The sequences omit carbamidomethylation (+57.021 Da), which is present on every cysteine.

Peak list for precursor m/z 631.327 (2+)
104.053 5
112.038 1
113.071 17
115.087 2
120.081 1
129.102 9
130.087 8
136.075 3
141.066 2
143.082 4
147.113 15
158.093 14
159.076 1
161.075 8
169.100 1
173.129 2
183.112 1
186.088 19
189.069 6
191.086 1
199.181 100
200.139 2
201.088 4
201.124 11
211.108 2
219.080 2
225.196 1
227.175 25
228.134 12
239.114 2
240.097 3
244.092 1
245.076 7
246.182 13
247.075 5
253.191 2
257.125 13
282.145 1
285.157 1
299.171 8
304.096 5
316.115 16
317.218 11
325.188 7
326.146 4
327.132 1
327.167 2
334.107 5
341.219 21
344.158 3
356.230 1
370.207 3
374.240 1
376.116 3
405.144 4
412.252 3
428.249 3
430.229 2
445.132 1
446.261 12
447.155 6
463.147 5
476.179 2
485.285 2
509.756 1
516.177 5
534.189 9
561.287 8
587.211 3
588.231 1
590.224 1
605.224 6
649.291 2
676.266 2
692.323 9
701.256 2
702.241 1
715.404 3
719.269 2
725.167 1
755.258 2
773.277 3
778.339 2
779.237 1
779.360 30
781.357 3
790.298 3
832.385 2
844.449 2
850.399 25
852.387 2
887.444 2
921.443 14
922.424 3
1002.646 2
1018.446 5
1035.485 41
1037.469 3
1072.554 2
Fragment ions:
147.11 → y1 +K
850.40 → y6
921.44 → y7 +A
1035.49 → y8 +N
227.18 → b2 +II
341.22 → b3 +N
412.25 → b4 +A
129.10 → y1-H2O
130.09 → y1-NH3
832.39 → y6-H2O
1018.45 → y8-NH3
199.18 → a2
299.17 → INA internal
136.08 → immonium Y
Hits:
#1 IINARYCSHK	0.90
PTMs: only the fixed ones
Theoretical neutral mass: 1260.6397 Da
Backbone bonds with an ion: 4 of 9
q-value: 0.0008
Observed mass: 1260.639 Da
Order not shown by the fragments: R5-H9

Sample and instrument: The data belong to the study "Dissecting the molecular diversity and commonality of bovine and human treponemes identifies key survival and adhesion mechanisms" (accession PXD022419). Sample details: organism: Treponema pedis; material: cell pellet. Protease for the digest: trypsin. What were the spectra measured on? Q Exactive.